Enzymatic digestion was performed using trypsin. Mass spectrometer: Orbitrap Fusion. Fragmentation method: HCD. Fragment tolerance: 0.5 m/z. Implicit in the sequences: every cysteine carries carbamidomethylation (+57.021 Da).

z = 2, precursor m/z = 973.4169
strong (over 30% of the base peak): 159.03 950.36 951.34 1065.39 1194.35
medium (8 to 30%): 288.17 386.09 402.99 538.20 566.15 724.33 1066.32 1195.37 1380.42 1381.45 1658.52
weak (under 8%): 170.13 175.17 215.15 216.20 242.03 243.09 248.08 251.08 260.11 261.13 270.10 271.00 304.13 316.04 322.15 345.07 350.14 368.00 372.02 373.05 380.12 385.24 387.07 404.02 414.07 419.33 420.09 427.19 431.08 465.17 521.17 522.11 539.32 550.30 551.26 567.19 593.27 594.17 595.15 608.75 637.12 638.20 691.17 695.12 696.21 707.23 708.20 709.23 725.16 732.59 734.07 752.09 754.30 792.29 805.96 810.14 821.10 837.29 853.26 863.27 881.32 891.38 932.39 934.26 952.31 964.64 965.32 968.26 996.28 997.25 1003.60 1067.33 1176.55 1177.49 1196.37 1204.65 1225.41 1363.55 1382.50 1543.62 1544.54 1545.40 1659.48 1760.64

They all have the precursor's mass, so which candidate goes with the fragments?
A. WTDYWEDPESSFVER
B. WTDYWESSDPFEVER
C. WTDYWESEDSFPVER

A

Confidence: 0.95
Identified fragments: 175.17 (y1), 260.11 (a2), 270.10 (b2-H2O), 288.17 (b2), 304.13 (y2), 386.09 (y3-NH3 or b3-NH3), 402.99 (b3), 404.02 (b3 13C), 538.20 (a4), 550.30 (y4), 566.15 (b4), 567.19 (b4 13C), 637.12 (y5), 638.20 (y5 13C), 707.23 (y6-NH3), 708.20 (y6-NH3 13C), 724.33 (y6), 725.16 (y6 13C), 734.07 (b5-H2O), 752.09 (b5), 863.27 (b6-H2O), 881.32 (b6), 932.39 (y8-H2O), 950.36 (y8), 951.34 (y8 13C), 996.28 (b7), 997.25 (b7 13C), 1065.39 (y9), 1066.32 (y9 13C), 1176.55 (y10-H2O), 1194.35 (y10), 1195.37 (y10 13C), 1363.55 (y11-NH3), 1380.42 (y11), 1381.45 (y11 13C), 1658.52 (y13), 1659.48 (y13 13C)